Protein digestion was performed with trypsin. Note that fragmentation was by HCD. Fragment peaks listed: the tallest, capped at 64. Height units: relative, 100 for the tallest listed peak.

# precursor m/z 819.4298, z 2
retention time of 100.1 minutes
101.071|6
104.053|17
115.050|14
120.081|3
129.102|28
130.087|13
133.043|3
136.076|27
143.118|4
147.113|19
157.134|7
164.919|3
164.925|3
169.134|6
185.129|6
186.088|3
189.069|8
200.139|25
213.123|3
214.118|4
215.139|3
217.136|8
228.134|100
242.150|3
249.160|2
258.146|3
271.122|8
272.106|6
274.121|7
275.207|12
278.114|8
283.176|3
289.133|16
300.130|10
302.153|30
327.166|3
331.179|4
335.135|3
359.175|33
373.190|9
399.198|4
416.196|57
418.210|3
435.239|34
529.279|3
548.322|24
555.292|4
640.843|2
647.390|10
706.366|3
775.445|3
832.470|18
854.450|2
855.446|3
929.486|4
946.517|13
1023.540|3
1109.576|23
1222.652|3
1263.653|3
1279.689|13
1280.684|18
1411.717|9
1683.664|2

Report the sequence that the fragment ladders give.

Precursor m/z 819.4298, charge 2+, neutral mass 1636.845 Da.

Series: y; read from: C-terminus; start: water plus a proton (19.018):
y1 147.113: +128.095 = K
y2 275.207: +128.094 = K
y3 435.239: +160.032 = C(+57.02)
y4 548.322: +113.083 = L/I
y5 647.390: +99.068 = V
y6 775.445: +128.055 = Q
y7 832.470: +57.025 = G
y8 946.517: +114.047 = N
y9 1109.576: +163.059 = Y
y10 1222.652: +113.076 = L/I
y11 1279.689: +57.037 = G
What is left from the last y ion to MH+: 358.16 = an unread stretch

Starting from a proton (1.007), the b series reads from the N-terminus:
b? 115.050: +114.043 = maybe N, or G + G
b? 228.134: +113.084 = L/I
b? 359.175: +131.041 = M
b? 416.196: +57.021 = G
b? 529.279: +113.083 = L/I

These singly charged ions give only part of the sequence: <gap 114.043>LMGLYNGQVLC(+57.02)KK. Read L as L or I.

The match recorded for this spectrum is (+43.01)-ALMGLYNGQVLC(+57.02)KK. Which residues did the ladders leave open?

(+43.01)-A accounts for the 114.043 gap (calc. 114.043).
The peptide's calculated mass is 1636.843 Da.

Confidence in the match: strong
Marked peaks:
| m/z | ion |
|---|---|
| 101.07 | Imm-Q |
| 104.05 | Imm-M |
| 115.05 | b1 |
| 129.10 | y1-18 |
| 130.09 | y1-17 |
| 133.04 | Imm-C(cam) |
| 136.08 | Imm-Y |
| 147.11 | y1 |
| 186.09 | internal GQ |
| 189.07 | internal MG |
| 200.14 | a2 |
| 228.13 | b2 |
| 274.12 | internal LC(+57.02) |
| 275.21 | y2 |
| 278.11 | internal YN |
| 289.13 | internal C(+57.02)K |
| 300.13 | internal NGQ |
| 302.15 | internal LMG |
| 331.18 | a3 |
| 335.14 | internal YNG |
| 359.18 | b3 |
| 373.19 | internal VLC(+57.02) |
| 399.20 | internal NGQV |
| 416.20 | b4 |
| 418.21 | y3-17 |
| 435.24 | y3 |
| 529.28 | b5 |
| 548.32 | y4 |
| 555.29 | y9^2+ |
| 647.39 | y5 |
| 775.45 | y6 |
| 832.47 | y7 |
| 929.49 | y8-17 |
| 946.52 | y8 |
| 1109.58 | y9 |
| 1222.65 | y10 |
| 1279.69 | y11 |
| 1280.68 | y11 isotope |